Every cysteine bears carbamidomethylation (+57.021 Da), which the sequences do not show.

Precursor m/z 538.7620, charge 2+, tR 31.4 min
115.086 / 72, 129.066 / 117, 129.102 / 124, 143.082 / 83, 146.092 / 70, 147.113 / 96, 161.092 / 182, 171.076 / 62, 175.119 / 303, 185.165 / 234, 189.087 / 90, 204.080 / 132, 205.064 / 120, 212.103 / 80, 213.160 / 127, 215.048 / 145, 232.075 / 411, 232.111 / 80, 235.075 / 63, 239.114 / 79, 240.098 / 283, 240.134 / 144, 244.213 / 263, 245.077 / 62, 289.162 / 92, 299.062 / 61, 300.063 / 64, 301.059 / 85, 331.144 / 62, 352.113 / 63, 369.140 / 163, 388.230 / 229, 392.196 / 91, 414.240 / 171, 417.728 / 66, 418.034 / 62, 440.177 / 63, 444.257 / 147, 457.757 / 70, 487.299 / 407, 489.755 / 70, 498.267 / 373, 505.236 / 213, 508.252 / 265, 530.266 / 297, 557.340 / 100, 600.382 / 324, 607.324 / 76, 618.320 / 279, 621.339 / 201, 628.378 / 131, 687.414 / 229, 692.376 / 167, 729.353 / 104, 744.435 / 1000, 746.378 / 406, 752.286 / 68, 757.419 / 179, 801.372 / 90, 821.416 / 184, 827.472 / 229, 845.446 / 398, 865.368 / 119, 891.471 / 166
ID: ACVQLTNDR (prob. 99%)
Mods: only the fixed ones
Monoisotopic mass: 1075.5080 Da
Matched intensity: 21%
Backbone bonds with an ion: 5 of 8
Explained peaks: 175.119 (y1), 505.236 (y4), 618.320 (y5), 746.378 (y6), 845.446 (y7), 232.075 (b2), 331.144 (b3), 729.353 (y6-NH3), 204.080 (a2)

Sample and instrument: The sample under study is from Entamoeba histolytica HM-1:IMSS. Recorded for this sample: strain: HM-1:IMSS; material: trophozoites; genotype: empty vector (pEhEx-HA mock); treatment: DSP crosslinking; medium: BIS medium; extract: anti-HA co-immunoprecipitation eluate. For digestion, trypsin was used. The experiment used Orbitrap Fusion Lumos as its mass spectrometer.